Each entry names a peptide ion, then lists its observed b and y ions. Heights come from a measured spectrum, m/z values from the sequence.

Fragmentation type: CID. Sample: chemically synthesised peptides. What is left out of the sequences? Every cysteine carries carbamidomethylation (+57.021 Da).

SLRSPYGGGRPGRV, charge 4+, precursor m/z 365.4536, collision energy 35
118.086	1	y1
166.108	1	y3^2+
179.116	2	b3^2+
201.123	26	b2
214.466	2	y6^3+
214.634	2	y4^2+
222.632	6	b4^2+
233.473	13	y7^3+
252.481	60	y8^3+
271.158	115	b5^2+
274.187	1	y2
292.685	2	y5^2+
306.835	4	y9^3+
321.196	23	y6^2+
339.186	208	y10^3+
344.518	29	b10^3+
349.706	84	y7^2+
352.690	272	b6^2+
357.224	8	b3
368.197	1	y11^3+
378.217	999	y8^2+
381.201	19	b7^2+
395.876	1	b12^3+
420.230	606	y12^3+
428.262	9	y4
438.222	1	b9^2+
444.257	32	b4
447.909	2	b13^3+
457.925	66	y13^3+
459.749	130	y9^2+
508.275	10	y10^2+
516.273	1	b10^2+
541.309	4	b5
551.791	4	y11^2+
564.799	1	b11^2+
584.363	1	y5
593.310	1	b12^2+
641.384	1	y6
686.384	1	y13^2+
704.373	11	b6
761.394	1	b7

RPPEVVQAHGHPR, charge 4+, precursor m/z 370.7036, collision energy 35
127.584	4	b2^2+
137.082	3	y3^3+
156.089	14	y4^3+
175.119	76	y1
176.111	53	b3^2+
205.119	9	y3^2+
225.454	24	y6^3+
233.630	10	y4^2+
240.632	183	b4^2+
254.161	320	b2
268.140	41	y7^3+
272.172	68	y2
290.166	97	b5^2+
301.163	286	y8^3+
302.159	85	y5^2+
334.186	355	y9^3+
337.678	212	y6^2+
338.854	66	b9^3+
339.700	225	b6^2+
351.214	194	b3
377.200	13	y10^3+
401.707	654	y7^2+
403.548	84	b11^3+
403.730	84	b7^2+
409.231	22	y3
409.551	999	y11^3+
439.248	23	b8^2+
441.902	202	y12^3+
451.241	735	y8^2+
466.252	46	y4
480.257	385	b4
500.775	668	y9^2+
536.288	14	b10^2+
565.297	60	y10^2+
579.325	214	b5
603.311	23	y5
604.818	10	b11^2+
653.344	3	b12^2+
662.349	6	y12^2+
674.348	5	y6
678.393	10	b6

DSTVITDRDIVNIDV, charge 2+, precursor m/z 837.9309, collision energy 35
304.114	4	b3
346.197	51	y3
403.182	16	b4
460.240	105	y4
472.264	6	y8^2+
502.238	2	b9^2+
516.266	41	b5
559.309	138	y5
580.301	3	y10^2+
608.314	88	b11^2+
617.314	21	b6
636.843	5	y11^2+
665.336	694	b12^2+
672.393	95	y6
686.378	15	y12^2+
721.878	999	b13^2+
732.341	10	b7
736.901	26	y13^2+
779.391	589	b14^2+
787.420	17	y7
888.442	35	b8
943.521	17	y8
1003.469	28	b9
1058.548	32	y9
1116.553	447	b10
1159.595	74	y10
1215.622	612	b11
1272.679	57	y11
1329.664	183	b12
1371.748	9	y12
1442.749	24	b13
1472.796	3	y13

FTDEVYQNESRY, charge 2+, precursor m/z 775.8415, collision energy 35
249.123	28	b2
338.182	85	y2
364.150	56	b3
425.214	233	y3
493.193	123	b4
529.749	13	y8^2+
554.257	141	y4
592.261	275	b5
594.270	28	y9^2+
651.784	32	y10^2+
668.300	386	y5
685.305	619	b11^2+
702.307	21	y11^2+
755.325	133	b6
796.358	368	y6
883.383	125	b7
959.422	999	y7
997.426	38	b8
1058.490	173	y8
1126.469	102	b9
1187.533	79	y9
1213.501	43	b10
1302.560	116	y10
1369.602	14	b11
1403.607	6	y11

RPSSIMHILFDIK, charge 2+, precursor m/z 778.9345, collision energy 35
254.161	12	b2
260.197	100	y2
341.193	53	b3
375.224	61	y3
405.208	197	b7^2+
428.225	27	b4
443.263	39	y7^2+
461.750	144	b8^2+
518.292	218	b9^2+
522.292	118	y4
541.309	52	b5
565.326	28	y9^2+
591.826	84	b10^2+
635.376	184	y5
649.340	999	b11^2+
652.358	42	y11^2+
672.350	141	b6
705.882	263	b12^2+
748.460	209	y6
809.409	116	b7
885.519	22	y7
922.493	157	b8
1016.560	21	y8
1035.577	95	b9
1129.644	21	y9
1182.645	48	b10
1216.676	3	y10
1297.672	215	b11
1303.708	20	y11
1400.761	33	y12
1410.756	42	b12

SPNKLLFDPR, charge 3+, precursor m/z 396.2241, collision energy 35
136.589	1	y2^2+
175.119	14	y1
185.092	32	b2
194.103	7	y3^2+
214.119	2	b4^2+
267.637	98	y4^2+
270.661	17	b5^2+
272.172	999	y2
299.135	2	b3
324.179	21	y5^2+
327.203	145	b6^2+
380.721	82	y6^2+
387.199	158	y3
400.737	5	b7^2+
427.230	27	b4
444.769	38	y7^2+
458.250	805	b8^2+
501.790	67	y8^2+
534.267	227	y4
540.314	117	b5
550.317	33	y9^2+
647.351	18	y5
653.398	140	b6
760.435	2	y6
800.466	5	b7
888.530	1	y7
915.493	1	b8

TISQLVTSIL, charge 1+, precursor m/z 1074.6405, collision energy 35
332.218	1	y3
430.230	12	b4
433.266	8	y4
532.334	15	y5
543.314	42	b5
642.382	222	b6
645.418	16	y6
743.430	117	b7
773.477	21	y7
830.462	243	b8
860.509	37	y8
943.546	999	b9
973.593	10	y9

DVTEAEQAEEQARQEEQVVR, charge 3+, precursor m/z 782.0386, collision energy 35
251.161	2	y4^2+
274.187	14	y2
316.150	35	b3
373.256	14	y3
380.203	4	y6^2+
444.233	4	y7^2+
445.193	29	b4
501.314	44	y4
516.230	60	b5
522.283	85	y8^2+
557.802	74	y9^2+
621.831	118	y10^2+
630.357	64	y5
645.273	65	b6
686.352	165	y11^2+
729.329	61	b13^2+
750.874	321	y12^2+
759.400	61	y6
773.331	93	b7
786.392	23	y13^2+
844.368	83	b8
850.422	327	y14^2+
857.879	58	b15^2+
887.458	45	y7
914.943	577	y15^2+
922.401	29	b16^2+
950.461	692	y16^2+
973.411	46	b9
986.430	32	b17^2+
1014.983	449	y17^2+
1043.559	12	y8
1065.506	999	y18^2+
1085.498	39	b19^2+
1102.453	30	b10
1114.596	2	y9
1230.512	30	b11
1242.655	2	y10
1301.549	29	b12
1371.698	2	y11
1457.650	2	b13

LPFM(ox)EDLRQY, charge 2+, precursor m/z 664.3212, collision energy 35
211.144	23	b2
310.140	18	y2
358.213	35	b3
412.201	2	y6^2+
466.241	133	y3
485.719	24	y7^2+
505.248	41	b4
509.755	42	b8^2+
559.253	130	y8^2+
573.784	238	b9^2+
579.325	527	y4
607.779	999	y9^2+
634.291	44	b5
694.352	96	y5
749.317	327	b6
823.394	178	y6
862.401	28	b7
970.430	131	y7
1018.503	58	b8
1117.498	150	y8
1146.561	7	b9
1214.551	28	y9

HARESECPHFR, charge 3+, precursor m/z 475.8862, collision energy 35
175.119	85	y1
183.106	16	b3^2+
209.103	64	b2
230.127	152	y3^2+
247.627	91	b4^2+
278.653	260	y4^2+
291.143	57	b5^2+
322.187	172	y2
355.664	239	b6^2+
358.668	143	y5^2+
365.204	30	b3
423.190	45	y6^2+
435.680	815	b7^2+
459.246	335	y3
466.706	196	y7^2+
484.206	32	b8^2+
494.247	46	b4
531.227	23	y8^2+
552.736	216	b9^2+
556.299	865	y4
581.279	27	b5
609.278	243	y9^2+
626.270	125	b10^2+
644.796	999	y10^2+
710.322	218	b6
716.330	165	y5
845.372	13	y6
870.352	59	b7
932.404	17	y7
967.405	4	b8
1061.447	8	y8